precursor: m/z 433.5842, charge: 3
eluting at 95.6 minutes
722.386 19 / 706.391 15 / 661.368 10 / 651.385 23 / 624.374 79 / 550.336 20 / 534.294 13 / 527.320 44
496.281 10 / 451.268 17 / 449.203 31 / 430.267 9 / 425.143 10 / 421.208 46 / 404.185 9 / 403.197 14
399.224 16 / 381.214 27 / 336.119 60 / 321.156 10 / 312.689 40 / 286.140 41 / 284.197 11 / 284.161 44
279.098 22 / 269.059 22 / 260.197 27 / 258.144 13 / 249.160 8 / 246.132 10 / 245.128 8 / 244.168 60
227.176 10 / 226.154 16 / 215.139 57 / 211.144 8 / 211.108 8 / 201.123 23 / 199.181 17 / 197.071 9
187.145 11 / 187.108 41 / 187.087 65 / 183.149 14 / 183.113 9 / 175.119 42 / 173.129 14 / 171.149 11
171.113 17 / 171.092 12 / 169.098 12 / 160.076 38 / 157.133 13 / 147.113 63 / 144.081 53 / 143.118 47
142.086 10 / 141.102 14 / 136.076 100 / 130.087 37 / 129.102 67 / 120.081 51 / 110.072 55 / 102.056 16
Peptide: YDGIILPPK(cm)PK [moderate, 75%] or another sequence or form [very low, 25%]
Precursor neutral mass: 1297.731 Da
Ions assigned:
722.386 19 ? / 706.391 15 ? / 661.368 10 ? / 651.385 23 ? / 624.374 79 y5 / 550.336 20 ? / 534.294 13 ? / 527.320 44 y4
496.281 10 ? / 451.268 17 ? / 449.203 31 b4 / 430.267 9 y3 / 425.143 10 ? / 421.208 46 a4 / 404.185 9 ? / 403.197 14 ?
399.224 16 DGII internal / 381.214 27 PPK(cm) internal / 336.119 60 b3 / 321.156 10 ? / 312.689 40 y5++ / 286.140 41 DGI internal / 284.197 11 GII internal / 284.161 44 ?
279.098 22 b2 / 269.059 22 ? / 260.197 27 ? / 258.144 13 ? / 249.160 8 ? / 246.132 10 ? / 245.128 8 ? / 244.168 60 y2
227.176 10 ? / 226.154 16 y2-H2O / 215.139 57 ? / 211.144 8 ? / 211.108 8 ? / 201.123 23 ? / 199.181 17 ? / 197.071 9 ?
187.145 11 ? / 187.108 41 ? / 187.087 65 ? / 183.149 14 ? / 183.113 9 ? / 175.119 42 ? / 173.129 14 ? / 171.149 11 ?
171.113 17 ? / 171.092 12 ? / 169.098 12 ? / 160.076 38 ? / 157.133 13 ? / 147.113 63 y1 / 144.081 53 ? / 143.118 47 ?
142.086 10 ? / 141.102 14 ? / 136.076 100 Imm-Y / 130.087 37 y1-NH3 / 129.102 67 y1-H2O / 120.081 51 ? / 110.072 55 ? / 102.056 16 ?

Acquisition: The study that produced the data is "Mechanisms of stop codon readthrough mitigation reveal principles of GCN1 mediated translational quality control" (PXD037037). Organisms in this study: Caenorhabditis elegans and Homo sapiens. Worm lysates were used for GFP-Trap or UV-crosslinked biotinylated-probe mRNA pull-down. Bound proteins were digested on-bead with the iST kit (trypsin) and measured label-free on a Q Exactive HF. Proteolysis: trypsin. For these measurements the instrument was Q Exactive HF and fragmentation was done by HCD.